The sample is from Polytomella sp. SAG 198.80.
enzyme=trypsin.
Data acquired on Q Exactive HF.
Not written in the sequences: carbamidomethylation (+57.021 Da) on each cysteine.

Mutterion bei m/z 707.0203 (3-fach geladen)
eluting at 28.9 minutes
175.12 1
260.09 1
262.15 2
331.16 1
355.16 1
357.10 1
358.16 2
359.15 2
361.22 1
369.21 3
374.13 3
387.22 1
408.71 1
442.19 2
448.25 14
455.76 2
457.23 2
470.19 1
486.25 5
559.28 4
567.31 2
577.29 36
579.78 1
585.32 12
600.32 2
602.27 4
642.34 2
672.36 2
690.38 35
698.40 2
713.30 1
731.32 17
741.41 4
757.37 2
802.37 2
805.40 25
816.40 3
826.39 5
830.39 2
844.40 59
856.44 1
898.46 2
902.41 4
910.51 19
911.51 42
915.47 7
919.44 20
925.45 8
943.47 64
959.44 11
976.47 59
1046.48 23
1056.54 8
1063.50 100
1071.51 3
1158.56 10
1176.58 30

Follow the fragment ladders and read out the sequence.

The precursor's neutral mass is 2118.039 Da, given m/z 707.0203 and charge 3+.

y ladder from the C-terminus, baseline water + proton = 19.018:
y1 175.12: +156.10 = R
y2 262.15: +87.03 = S
y3 361.22: +99.07 = V
y4 448.25: +87.03 = S
y5 577.29: +129.04 = E
y6 690.38: +113.09 = L/I
y7 805.40: +115.02 = D
y8 919.44: +114.04 = N
y9 976.47: +57.03 = G
y10 1063.50: +87.03 = S
y11 1176.58: +113.08 = L/I
Whole peptide (MH+) minus the last y ion: 942.47 = a gap of unknown composition

b series (read from the N-terminus; start 1.007, a proton):
b(n) 260.09: +259.08 = possibly C(+57.02) + V, or M + Q (order not shown)
b(n) 359.15: +99.06 = V
b(n) 602.27: +243.12 = possibly D + K, or G + W, or R + S (order not shown)
b(n) 731.32: +129.05 = E
b(n) 844.40: +113.08 = L/I
b(n) 943.47: +99.07 = V

Result: {259.08}V{243.12}ELVLSGNDLESVSR, incomplete where a mass is shown. Any L could be I.

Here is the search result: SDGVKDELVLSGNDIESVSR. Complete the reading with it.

The gap of 259.08 is SDG, calculated 259.080.
The gap of 243.12 is KD, calculated 243.122.
Peptide mass: 2118.044 Da (calculated).

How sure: 0.99
Ion assignments: 175.12 [y1 +R], 262.15 [y2 +S], 361.22 [y3 +V], 448.25 [y4 +S], 577.29 [y5 +E], 690.38 [y6 +I], 805.40 [y7 +D], 919.44 [y8 +N], 976.47 [y9 +G], 1063.50 [y10 +S], 1176.58 [y11 +L], 260.09 [b3 +SDG], 359.15 [b4 +V], 602.27 [b6 +KD], 731.32 [b7 +E], 844.40 [b8 +L], 943.47 [b9 +V], 559.28 [y5-18], 672.36 [y6-18], 902.41 [y8-17], 959.44 [y9-17], 1046.48 [y10-17], 1158.56 [y11-18], 713.30 [b7-18], 826.39 [b8-18], 925.45 [b9-18], 331.16 [a4], 816.40 [a8], 915.47 [a9], 358.16 [internal DEL], 374.13 [internal SGND], 457.23 [internal DELV], 486.25 [internal KDEL]